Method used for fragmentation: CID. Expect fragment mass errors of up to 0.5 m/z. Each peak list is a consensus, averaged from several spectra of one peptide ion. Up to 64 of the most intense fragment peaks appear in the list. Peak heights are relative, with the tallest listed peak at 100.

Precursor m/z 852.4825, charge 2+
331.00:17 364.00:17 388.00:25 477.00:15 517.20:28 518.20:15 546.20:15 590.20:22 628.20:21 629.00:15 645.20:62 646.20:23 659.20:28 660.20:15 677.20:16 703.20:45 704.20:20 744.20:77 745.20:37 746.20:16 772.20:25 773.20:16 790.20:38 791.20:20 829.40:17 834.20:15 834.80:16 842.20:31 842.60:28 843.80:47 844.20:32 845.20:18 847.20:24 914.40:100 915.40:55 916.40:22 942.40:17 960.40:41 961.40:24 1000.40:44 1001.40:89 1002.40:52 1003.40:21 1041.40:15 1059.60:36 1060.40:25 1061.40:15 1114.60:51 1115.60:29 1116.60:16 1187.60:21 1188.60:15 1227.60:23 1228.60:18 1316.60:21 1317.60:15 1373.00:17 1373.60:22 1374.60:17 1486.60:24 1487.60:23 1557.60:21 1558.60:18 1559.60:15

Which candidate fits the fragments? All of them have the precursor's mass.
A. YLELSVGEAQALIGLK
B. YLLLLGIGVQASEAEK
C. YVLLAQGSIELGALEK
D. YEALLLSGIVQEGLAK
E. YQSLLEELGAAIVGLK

(D)
Matched b and y ion counts: 2 for A, 4 for B, 4 for C, 22 for D and 1 for E.

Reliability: 99%
Peak identities: y(9) at 914.40, y(10) at 1001.40, y(7) at 744.20, y(6) at 645.20, y(9) isotope at 915.40, y(10) isotope at 1002.40, y(11) at 1114.60, precursor-H2O²⁺ at 843.80, b(6) at 703.20, b(9) at 960.40, b(7) at 790.20, y(7) isotope at 745.20, b(10) at 1059.60, precursor-NH3²⁺ at 844.20, y(11) isotope at 1115.60, y(5) at 517.20, b(7)-H2O at 772.20, y(4) at 388.00, b(10) isotope at 1060.40, b(14) at 1486.60, b(9) isotope at 961.40, b(8) at 847.20, b(14) isotope at 1487.60, y(6) isotope at 646.20, y(12) at 1227.60, b(5) at 590.20, b(13) at 1373.60, b(11) at 1187.60, b(12) at 1316.60, b(15) at 1557.60, y(6)-NH3 at 628.20, b(6) isotope at 704.20, b(7) isotope at 791.20, b(15) isotope at 1558.60, y(12) isotope at 1228.60, b(9)-H2O at 942.40, y(3) at 331.00, b(3) at 364.00, b(13) isotope at 1374.60, b(8)-H2O at 829.40, b(7)-H2O isotope at 773.20, b(11) isotope at 1188.60, b(10)-H2O at 1041.40, b(12) isotope at 1317.60, b(4) at 477.00